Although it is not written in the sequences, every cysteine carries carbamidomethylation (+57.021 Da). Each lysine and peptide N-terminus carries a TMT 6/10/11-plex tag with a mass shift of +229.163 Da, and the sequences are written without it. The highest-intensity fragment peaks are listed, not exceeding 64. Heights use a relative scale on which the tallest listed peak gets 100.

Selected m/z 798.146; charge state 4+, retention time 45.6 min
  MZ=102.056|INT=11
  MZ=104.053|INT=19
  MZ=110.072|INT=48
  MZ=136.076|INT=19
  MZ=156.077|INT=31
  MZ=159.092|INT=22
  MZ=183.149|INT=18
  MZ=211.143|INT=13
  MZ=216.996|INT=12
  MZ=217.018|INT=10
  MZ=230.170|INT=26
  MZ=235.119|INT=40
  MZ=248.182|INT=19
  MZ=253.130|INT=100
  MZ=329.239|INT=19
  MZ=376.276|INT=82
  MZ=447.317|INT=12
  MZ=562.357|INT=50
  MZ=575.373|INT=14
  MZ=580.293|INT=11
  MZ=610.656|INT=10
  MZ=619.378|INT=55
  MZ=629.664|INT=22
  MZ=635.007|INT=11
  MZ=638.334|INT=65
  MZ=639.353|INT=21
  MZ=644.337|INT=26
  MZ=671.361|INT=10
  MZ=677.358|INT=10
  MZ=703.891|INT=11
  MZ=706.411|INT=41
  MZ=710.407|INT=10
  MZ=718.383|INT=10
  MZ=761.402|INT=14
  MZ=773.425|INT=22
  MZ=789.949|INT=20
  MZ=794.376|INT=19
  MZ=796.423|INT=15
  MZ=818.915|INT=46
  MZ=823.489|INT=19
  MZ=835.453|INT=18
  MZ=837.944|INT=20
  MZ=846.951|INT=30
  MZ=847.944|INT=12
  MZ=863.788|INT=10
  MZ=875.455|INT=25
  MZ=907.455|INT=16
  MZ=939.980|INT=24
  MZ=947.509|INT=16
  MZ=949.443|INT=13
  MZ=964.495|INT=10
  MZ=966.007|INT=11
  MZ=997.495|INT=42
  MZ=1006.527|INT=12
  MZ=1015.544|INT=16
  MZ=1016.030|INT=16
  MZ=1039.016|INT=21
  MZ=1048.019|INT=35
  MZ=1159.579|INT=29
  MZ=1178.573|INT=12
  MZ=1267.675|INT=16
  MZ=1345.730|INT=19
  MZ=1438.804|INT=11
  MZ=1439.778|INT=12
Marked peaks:
102.056 immonium E
104.053 immonium M
136.076 immonium Y
159.092 immonium W
230.170 cleaved tag
376.276 y1
562.357 y2
619.378 y3
703.891 b8++
706.411 y4
761.402 b9++
818.915 b10++
835.453 y5
875.455 b11++
939.980 b12++
964.495 y6
997.495 b13++
1039.016 b14-H2O++
1048.019 b14++
1178.573 y8-H2O
Possible identities: {"DIANYNKEDDIEDTMEESGWK": "almost certain, 99%"}
Modifications: only the fixed ones
Calculated mass: 3188.5428 Da
Share of listed intensity explained: 39%
Cleavages seen: 13 of 20
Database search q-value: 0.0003
Neutral mass: 3188.555 Da
Residues whose order the peaks leave open: D1-E8

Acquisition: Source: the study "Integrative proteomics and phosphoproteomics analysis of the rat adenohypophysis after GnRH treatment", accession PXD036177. The specimen is from Rattus norvegicus. Sample details: material: adenohypophysis; multiplexed conditions: negative control and GnRH (gonadorelin) treated. The protease used was trypsin. The peptide ions were fragmented by HCD; the mass spectrometer was Q Exactive HF.